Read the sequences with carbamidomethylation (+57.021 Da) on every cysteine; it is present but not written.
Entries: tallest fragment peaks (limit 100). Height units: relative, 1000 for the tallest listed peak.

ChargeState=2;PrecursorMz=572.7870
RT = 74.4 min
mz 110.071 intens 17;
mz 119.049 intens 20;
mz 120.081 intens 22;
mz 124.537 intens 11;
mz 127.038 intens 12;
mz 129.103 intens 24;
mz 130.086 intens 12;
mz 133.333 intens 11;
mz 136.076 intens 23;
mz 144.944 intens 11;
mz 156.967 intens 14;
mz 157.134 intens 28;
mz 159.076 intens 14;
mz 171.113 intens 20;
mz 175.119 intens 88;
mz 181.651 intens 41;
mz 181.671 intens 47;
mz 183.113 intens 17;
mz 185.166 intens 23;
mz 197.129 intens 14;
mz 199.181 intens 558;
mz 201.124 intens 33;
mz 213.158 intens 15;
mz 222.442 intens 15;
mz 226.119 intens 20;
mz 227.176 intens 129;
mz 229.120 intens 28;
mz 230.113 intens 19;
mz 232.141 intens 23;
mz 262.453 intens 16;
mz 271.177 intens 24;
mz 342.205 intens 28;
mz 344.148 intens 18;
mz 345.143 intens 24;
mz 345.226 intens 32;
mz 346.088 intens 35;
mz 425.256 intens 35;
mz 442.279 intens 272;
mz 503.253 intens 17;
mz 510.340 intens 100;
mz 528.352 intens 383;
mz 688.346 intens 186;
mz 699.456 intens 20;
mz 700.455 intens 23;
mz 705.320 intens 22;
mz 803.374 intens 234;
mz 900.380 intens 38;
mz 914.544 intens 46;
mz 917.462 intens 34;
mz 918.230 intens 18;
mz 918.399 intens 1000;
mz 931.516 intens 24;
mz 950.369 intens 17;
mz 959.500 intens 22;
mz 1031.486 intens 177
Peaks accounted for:
175.12	y1 +R
232.14	y2 +G
345.23	y3 +L
442.28	y4 +P
688.35	y6 +DM
803.37	y7 +D
918.40	y8 +D
1031.49	y9 +L
227.18	b2 +LL
342.21	b3 +D
425.26	y4-NH3
199.18	a2
171.11	internal LG
201.12	internal LD-CO
229.12	internal LD
344.15	internal LDD
346.09	internal DDD
Peptide matches:
1. LLDDDMPLGR: almost certain, 99%
Calculated mass: 1143.5594 Da | Matched intensity: 70% | Bonds covered: 8 of 9 | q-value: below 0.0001 | From protein: Uncharacterized protein (Rv0756c, P71813) | Residues: 71-80 | Neutral mass: 1143.559 Da | Order not fixed by the main ion series: D5-M6

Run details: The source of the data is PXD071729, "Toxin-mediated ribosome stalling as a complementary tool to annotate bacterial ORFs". The sample was sourced from Mycobacterium tuberculosis H37Rv. The digesting enzyme was trypsin. The mass spectrometer used for acquisition was Orbitrap Eclipse.